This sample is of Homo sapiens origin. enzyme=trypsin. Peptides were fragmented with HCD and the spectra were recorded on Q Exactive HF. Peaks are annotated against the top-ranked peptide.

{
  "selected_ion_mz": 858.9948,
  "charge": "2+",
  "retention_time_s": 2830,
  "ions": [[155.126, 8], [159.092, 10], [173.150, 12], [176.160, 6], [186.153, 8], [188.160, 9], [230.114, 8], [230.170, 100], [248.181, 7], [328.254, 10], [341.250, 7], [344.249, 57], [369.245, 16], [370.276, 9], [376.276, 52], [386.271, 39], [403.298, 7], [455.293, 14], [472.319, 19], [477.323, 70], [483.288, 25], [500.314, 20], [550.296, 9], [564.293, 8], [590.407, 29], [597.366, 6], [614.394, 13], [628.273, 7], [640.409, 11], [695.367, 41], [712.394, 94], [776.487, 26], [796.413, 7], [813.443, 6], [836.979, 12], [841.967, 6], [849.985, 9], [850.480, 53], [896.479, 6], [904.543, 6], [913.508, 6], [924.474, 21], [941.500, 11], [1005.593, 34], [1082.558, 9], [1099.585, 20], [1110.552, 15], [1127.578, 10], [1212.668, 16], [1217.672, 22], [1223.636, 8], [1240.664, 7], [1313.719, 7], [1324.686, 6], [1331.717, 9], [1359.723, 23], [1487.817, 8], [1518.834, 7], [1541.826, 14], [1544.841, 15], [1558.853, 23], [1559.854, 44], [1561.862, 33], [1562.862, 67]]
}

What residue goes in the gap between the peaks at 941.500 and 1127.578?
A gap of 186.078 fits tryptophan (W), residue mass 186.079.

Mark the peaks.
159.092 [imm W] | 230.114 [int. TQ] | 230.170 [tag ion] | 376.276 [y1] | 386.271 [b1] | 472.319 [a2] | 477.323 [y2] | 483.288 [b2-NH3] | 500.314 [b2] | 564.293 [b7++] | 590.407 [y3] | 597.366 [b3] | 628.273 [int. PDTQW] | 695.367 [b4-NH3] | 712.394 [b4] | 776.487 [y4] | 796.413 [b5-NH3] | 813.443 [b5] | 849.985 [precursor-H2O++] | 850.480 [precursor-NH3++] | 904.543 [y5] | 913.508 [a6] | 924.474 [b6-NH3] | 941.500 [b6] | 1005.593 [y6] | 1099.585 [a7] | 1110.552 [b7-NH3] | 1127.578 [b7] | 1212.668 [a8] | 1217.672 [y8] | 1223.636 [b8-NH3] | 1240.664 [b8] | 1324.686 [b9-NH3] | 1331.717 [y9]

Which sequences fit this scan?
{"[+229.1629]-RNPDTQWITK[+229.1629]": 0.99}